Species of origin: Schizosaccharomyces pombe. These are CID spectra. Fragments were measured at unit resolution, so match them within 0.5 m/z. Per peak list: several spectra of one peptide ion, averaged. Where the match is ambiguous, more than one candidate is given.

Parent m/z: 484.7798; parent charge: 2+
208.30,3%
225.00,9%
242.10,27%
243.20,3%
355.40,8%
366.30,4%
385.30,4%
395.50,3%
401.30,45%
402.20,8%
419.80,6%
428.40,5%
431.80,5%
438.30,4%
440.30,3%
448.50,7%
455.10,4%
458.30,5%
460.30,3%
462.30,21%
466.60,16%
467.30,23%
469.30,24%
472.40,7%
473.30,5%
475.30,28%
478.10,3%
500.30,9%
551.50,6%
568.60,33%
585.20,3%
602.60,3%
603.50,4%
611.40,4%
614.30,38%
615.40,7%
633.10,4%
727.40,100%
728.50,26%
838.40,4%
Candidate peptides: {"IQINVPER": "99%"}
PTMs: none; Monoisotopic mass: 967.5451 Da; Protein match: Nuclear movement protein nudc (nudc, O60166); Species: Schizosaccharomyces pombe
Fragment ions: b2-NH3 (225.00) | b2 (242.10) | y3 (401.30) | y3 13C (402.20) | y7++ (428.40) | b4 (469.30) | y4 (500.30) | b5 (568.60) | y5 (614.30) | y5 13C (615.40) | y6 (727.40) | y6 13C (728.50) | y7-NH3 (838.40)